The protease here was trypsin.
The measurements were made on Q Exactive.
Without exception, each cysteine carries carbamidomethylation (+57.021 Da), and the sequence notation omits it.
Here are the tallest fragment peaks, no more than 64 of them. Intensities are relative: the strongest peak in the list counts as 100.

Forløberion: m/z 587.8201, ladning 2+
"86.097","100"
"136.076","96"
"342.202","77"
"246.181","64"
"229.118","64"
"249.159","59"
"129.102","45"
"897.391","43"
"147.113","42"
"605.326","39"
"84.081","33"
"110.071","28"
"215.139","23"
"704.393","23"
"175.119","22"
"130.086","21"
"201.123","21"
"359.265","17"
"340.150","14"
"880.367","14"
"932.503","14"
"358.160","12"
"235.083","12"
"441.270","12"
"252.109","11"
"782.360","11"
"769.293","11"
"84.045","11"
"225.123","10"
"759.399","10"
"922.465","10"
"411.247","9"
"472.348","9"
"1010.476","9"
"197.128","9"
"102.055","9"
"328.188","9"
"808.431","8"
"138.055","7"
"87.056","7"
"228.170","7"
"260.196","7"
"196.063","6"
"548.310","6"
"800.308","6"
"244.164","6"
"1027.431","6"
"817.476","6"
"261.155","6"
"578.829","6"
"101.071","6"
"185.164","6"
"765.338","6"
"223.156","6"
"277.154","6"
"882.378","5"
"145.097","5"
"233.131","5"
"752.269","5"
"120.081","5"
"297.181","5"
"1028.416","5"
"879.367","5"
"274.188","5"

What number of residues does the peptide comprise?
It contains 10 residues.

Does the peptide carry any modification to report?
No, there is none to report.

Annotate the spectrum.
{"175.119": "y1", "274.188": "y2", "411.247": "y3", "548.310": "y4", "605.326": "y5", "704.393": "y6", "817.476": "y7", "932.503": "y8", "358.160": "b3", "225.123": "b2-H2O", "340.150": "b3-H2O", "102.055": "a1", "215.139": "a2", "328.188": "internal DLV", "342.202": "internal LDL", "441.270": "internal LDLV", "84.045": "immonium E-H2O", "86.097": "immonium L/I", "110.071": "immonium H"}

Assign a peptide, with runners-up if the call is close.
ELDLVGHHVR (99%)

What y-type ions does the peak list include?
y1, y2, y3, y4, y5, y6, y7 and y8.

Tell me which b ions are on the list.
b3.

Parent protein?
Nucleobindin-1 (nucb1, A0A8M2BBG2), residues 81 to 90.